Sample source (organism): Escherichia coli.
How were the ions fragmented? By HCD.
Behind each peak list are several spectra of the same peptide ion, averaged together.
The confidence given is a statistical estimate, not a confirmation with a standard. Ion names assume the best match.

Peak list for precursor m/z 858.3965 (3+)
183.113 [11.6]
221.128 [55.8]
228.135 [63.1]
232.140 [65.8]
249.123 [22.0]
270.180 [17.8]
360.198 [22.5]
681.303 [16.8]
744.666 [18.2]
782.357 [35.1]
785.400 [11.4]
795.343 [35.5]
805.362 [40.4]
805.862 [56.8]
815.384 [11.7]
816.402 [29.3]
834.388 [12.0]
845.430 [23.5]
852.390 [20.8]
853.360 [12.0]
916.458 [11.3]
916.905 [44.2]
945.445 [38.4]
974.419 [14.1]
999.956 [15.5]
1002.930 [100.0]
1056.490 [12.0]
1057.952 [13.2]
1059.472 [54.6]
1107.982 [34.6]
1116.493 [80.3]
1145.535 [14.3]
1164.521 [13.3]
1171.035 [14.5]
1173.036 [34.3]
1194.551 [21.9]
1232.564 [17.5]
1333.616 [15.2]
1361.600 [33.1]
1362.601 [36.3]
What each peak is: b(3)+ = 228.135, y(2)+ = 232.140, int(GVL) = 270.180, y(13)++ = 795.343, p-H2O+++ = 852.390, y(15)++ = 916.905, y(16)++ = 974.419, y(17)++ = 1002.930, y(18)++ = 1059.472, y(19)-H2O++ = 1107.982, y(20)-H2O++ = 1164.521
Proposed peptide: AGVLN(+0.98)LGDKDLSRDDYSYNEDGR - 90%
Modified residues: deamidation on N5; Monoisotopic mass: 2572.1678 Da; Explained intensity: 39%; Protein match: Colicin I receptor (cirA, P17315)